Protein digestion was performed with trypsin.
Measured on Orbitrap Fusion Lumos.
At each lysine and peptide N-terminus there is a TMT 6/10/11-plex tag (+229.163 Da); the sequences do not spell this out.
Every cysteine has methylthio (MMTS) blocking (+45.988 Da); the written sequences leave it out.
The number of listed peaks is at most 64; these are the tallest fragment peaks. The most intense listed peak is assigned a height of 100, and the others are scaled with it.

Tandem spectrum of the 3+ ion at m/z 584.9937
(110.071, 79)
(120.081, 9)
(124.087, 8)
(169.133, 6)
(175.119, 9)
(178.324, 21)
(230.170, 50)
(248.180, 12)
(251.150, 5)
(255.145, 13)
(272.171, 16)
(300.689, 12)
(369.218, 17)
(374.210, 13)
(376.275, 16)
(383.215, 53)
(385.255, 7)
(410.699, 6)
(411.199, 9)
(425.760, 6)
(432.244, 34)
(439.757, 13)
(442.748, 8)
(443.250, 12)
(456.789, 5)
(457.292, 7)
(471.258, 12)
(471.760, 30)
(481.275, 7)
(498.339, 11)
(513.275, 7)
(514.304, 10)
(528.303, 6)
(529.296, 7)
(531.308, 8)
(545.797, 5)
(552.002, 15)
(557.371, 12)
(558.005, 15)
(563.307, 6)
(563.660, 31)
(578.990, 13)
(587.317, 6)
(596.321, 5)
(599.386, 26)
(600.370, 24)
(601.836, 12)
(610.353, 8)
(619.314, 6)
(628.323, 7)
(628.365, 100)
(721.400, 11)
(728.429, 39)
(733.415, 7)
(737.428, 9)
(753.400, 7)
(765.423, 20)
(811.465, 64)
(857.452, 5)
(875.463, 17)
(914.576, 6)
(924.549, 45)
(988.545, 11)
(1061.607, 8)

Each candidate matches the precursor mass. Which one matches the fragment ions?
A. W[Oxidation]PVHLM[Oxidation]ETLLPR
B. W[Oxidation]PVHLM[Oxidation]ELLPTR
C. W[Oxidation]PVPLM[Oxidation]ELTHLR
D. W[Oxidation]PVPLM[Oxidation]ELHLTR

A

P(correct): 0.90
Matched peaks: [(110.071, "immonium H"), (175.119, "y1"), (230.170, "tag ion"), (251.150, "internal HL"), (255.145, "y2-NH3"), (272.171, "y2"), (374.210, "b4-H2O^2"), (383.215, "b4^2"), (385.255, "y3"), (432.244, "b1"), (439.757, "b5^2"), (498.339, "y4"), (513.275, "b6^2"), (529.296, "b2"), (531.308, "y9-CH4SO^2"), (563.307, "y9^2"), (563.660, "parent-CH4SO^3"), (578.990, "parent-H2O^3"), (599.386, "y5"), (600.370, "a3"), (610.353, "b3-H2O"), (619.314, "b8-H2O^2"), (628.323, "b8^2"), (628.365, "b3"), (728.429, "y6"), (737.428, "a4"), (765.423, "b4"), (811.465, "y7-CH4SO"), (857.452, "y7-H2O"), (875.463, "y7"), (924.549, "y8-CH4SO"), (988.545, "y8"), (1061.607, "y9-CH4SO")]